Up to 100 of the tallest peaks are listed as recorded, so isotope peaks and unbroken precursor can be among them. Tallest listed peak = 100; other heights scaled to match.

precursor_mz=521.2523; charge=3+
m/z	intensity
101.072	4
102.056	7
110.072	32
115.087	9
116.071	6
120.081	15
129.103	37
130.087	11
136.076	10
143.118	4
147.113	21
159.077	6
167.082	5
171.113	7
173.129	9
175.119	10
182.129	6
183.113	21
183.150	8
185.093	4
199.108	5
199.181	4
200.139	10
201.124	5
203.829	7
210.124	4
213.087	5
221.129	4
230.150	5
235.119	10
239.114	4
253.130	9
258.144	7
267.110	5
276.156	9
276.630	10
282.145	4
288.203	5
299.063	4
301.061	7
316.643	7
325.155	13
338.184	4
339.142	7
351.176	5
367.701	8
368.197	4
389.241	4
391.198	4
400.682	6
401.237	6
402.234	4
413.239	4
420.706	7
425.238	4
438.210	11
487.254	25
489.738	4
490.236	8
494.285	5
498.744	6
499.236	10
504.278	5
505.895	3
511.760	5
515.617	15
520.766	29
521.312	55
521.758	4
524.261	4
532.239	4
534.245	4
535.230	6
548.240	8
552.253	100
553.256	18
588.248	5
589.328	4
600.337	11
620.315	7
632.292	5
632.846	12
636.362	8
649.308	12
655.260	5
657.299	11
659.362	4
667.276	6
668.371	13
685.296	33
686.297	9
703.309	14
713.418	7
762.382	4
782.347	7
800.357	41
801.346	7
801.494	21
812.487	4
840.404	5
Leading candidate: NSHVNPLPTGYEHP
P(correct): 0.99
Modified residues: none
Elemental formula: C69H100N20O22
Cleavages seen: 8 of 13
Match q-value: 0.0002
Source protein: Cytochrome c oxidase subunit 6A2, mitochondrial (COX6A2, Q02221)
Position in protein: 84-97
Organism: Homo sapiens
Observed mass: 1560.735 Da
Specificity: one end was not made by the enzyme
Order taken from the database: N1-H3, T9-E12
Assignments:
102.056 immonium E
110.072 immonium H
116.071 y1
136.076 immonium Y
235.119 y2-H2O
253.130 y2
276.630 b5(2+)
316.643 b6-NH3(2+)
325.155 b6(2+)
339.142 b3
351.176 int(HVN)
400.682 y7(2+)
438.210 b4
524.261 a5
534.245 b5-H2O
535.230 b5-NH3
548.240 int(PTGYE)
552.253 b5
553.256 b5+i
649.308 b6
685.296 y6-H2O
686.297 y6-H2O+i
703.309 y6
762.382 b7
782.347 y7-H2O
800.357 y7

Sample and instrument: Sample source (organism): Homo sapiens. Left ventricular myocardial biopsies from patients with aortic valve stenosis, mitral valve regurgitation and healthy donor hearts were profiled by label-free proteomics to find disease- and sex-specific protein changes. Individual samples were measured on an Orbitrap Fusion, and a pooled reference peptide mix from all groups was measured on a Q Exactive HF-X. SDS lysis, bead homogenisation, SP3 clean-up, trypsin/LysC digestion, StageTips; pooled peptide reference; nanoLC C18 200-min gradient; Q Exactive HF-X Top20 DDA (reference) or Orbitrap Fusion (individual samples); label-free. Conditions of this sample: run type: pooled QC; method: Q Exactive HF-X, label-free data-dependent acquisition, unfractionated. The peptides result from digestion with trypsin. The data were collected using HCD fragmentation.